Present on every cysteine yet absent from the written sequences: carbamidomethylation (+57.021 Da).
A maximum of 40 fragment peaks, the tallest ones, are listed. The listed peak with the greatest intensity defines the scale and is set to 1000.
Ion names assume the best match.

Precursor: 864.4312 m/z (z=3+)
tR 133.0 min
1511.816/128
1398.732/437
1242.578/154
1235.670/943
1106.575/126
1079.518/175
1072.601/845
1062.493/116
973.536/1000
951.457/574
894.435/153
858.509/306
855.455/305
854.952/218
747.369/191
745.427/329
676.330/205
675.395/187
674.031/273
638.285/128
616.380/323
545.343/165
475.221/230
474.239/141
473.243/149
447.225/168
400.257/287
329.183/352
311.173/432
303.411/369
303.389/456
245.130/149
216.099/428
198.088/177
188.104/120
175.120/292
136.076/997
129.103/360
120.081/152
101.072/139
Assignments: 101.072: Imm-Q | 120.081: Imm-F | 136.076: Imm-Y | 175.120: y1 | 473.243: int PFID | 675.395: b5 | 676.330: y6 | 747.369: y7 | 894.435: y8 | 951.457: y9 | 1062.493: y10-NH3 | 1079.518: y10 | 1242.578: y11
Ranking: {"KRNLYPFIDMAYQGFATGDIDR": 0.90}
Calculated monoisotopic mass: 2590.2638 Da | Intensity explained: 27% | Backbone bonds with an ion: 8 of 21 | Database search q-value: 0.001 | Observed mass: 2590.272 Da | Residues the ladder does not order: K1-Y5, P6-A11, T17-D21

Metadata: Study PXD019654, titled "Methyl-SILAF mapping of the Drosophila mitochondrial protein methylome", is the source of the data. Origin (species): Drosophila melanogaster. The protease used was trypsin. Fragmentation was carried out by HCD.